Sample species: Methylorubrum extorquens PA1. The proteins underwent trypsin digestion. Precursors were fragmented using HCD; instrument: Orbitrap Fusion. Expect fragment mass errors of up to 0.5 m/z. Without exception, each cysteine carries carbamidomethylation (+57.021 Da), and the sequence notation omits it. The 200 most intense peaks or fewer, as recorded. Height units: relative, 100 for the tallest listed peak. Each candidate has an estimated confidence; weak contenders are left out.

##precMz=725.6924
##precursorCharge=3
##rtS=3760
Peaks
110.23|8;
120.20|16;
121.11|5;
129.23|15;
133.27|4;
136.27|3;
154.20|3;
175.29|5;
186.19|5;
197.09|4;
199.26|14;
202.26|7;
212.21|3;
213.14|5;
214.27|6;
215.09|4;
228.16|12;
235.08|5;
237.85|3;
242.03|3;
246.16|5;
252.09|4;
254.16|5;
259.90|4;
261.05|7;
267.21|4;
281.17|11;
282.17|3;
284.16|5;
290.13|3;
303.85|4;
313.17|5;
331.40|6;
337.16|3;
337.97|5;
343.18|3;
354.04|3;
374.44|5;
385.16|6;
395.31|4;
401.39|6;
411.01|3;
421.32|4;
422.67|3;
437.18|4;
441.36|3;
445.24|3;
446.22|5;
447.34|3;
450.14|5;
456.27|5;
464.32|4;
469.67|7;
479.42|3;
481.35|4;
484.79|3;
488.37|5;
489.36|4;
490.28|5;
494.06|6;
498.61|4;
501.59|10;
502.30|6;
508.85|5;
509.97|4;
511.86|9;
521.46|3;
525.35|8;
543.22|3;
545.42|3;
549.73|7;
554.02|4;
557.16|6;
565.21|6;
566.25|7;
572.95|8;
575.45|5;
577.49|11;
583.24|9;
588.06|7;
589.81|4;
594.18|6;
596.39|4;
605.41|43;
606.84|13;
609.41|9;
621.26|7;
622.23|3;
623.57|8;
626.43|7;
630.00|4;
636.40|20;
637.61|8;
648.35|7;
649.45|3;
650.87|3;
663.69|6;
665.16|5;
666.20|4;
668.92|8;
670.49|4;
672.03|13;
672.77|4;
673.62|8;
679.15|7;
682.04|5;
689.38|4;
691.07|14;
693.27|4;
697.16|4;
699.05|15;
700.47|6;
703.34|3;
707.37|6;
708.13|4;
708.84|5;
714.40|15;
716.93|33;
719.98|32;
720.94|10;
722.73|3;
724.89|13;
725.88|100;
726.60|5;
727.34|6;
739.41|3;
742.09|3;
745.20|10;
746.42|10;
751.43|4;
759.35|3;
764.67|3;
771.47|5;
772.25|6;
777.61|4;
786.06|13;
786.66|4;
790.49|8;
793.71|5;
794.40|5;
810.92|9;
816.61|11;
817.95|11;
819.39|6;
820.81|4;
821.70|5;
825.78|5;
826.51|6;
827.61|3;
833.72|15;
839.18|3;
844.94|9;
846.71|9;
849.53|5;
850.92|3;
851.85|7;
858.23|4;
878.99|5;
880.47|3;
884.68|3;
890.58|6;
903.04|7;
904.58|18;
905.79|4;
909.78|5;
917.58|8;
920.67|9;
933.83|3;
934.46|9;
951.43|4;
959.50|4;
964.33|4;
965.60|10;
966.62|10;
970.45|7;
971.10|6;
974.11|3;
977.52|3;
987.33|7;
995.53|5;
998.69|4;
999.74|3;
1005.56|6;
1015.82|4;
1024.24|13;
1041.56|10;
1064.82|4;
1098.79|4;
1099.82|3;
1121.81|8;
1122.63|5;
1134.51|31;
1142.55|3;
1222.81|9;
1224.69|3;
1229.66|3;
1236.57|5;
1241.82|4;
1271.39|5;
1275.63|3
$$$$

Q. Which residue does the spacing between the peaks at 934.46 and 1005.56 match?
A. The interval measures 71.10 and matches alanine (A), residue mass 71.04.

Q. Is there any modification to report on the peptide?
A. No, none.

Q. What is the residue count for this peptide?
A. 20 residues.

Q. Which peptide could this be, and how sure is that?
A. KGGVCAFVDAEHALDPVYAR, very strong, 99%

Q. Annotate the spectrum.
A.
110.23 immonium H
120.20 immonium F
136.27 immonium Y
175.29 y1
186.19 b2
246.16 y2
502.30 b5
521.46 y9++
605.41 y5
636.40 b12++
672.03 b13++
679.15 y12++
719.98 p-H2O+++
786.06 b15++
819.39 b8
833.72 y7
904.58 y8
934.46 b9
965.60 b18++
995.53 y18++
1005.56 b10
1024.24 y19++
1041.56 y9
1134.51 b11

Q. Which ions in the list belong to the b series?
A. b2, b5, b8, b9, b10, b11, b12, b13, b15 and b18.

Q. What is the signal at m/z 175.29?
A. m/z 175.29 = y1; the last residue (R), charge 1+.

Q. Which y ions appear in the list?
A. y1, y2, y5, y7, y8, y9, y12, y18 and y19.